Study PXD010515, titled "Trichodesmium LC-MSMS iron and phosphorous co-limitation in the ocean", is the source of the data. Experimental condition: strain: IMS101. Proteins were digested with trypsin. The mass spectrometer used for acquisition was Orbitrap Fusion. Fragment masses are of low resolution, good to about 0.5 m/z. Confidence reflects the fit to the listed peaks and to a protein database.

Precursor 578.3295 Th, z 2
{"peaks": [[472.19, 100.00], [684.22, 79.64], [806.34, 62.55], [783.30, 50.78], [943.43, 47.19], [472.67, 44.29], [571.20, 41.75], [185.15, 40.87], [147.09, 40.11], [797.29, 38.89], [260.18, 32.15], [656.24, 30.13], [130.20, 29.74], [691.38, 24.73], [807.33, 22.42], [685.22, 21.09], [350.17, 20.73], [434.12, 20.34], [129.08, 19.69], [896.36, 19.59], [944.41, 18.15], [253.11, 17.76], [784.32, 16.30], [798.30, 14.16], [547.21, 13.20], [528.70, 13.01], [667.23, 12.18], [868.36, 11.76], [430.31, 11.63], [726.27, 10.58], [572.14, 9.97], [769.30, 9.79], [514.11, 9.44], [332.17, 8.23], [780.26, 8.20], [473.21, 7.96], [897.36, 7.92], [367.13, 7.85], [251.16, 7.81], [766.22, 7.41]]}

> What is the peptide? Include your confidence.
VIHDNFGIIK (high)

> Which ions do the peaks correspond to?
mz,ion
147.09,y1
260.18,y2
430.31,y4
691.38,y6
806.34,y7
943.43,y8
472.19,y8²⁺
528.70,y9²⁺
350.17,b3
726.27,b6
783.30,b7
896.36,b8
129.08,y1-H2O
332.17,b3-H2O
766.22,b7-NH3
185.15,a2
784.32,b7 isotope
807.33,y7 isotope
897.36,b8 isotope
944.41,y8 isotope

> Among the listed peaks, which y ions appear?
y1, y2, y4, y6, y7, y8 and y9.

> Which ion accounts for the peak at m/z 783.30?
The ion b7 gives the peak at m/z 783.30; it corresponds to the first 7 residues (VIHDNFG), charge 1+.

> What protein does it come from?
Glyceraldehyde-3-phosphate dehydrogenase (Tery_4030, Q10XH6), residues 166 to 175.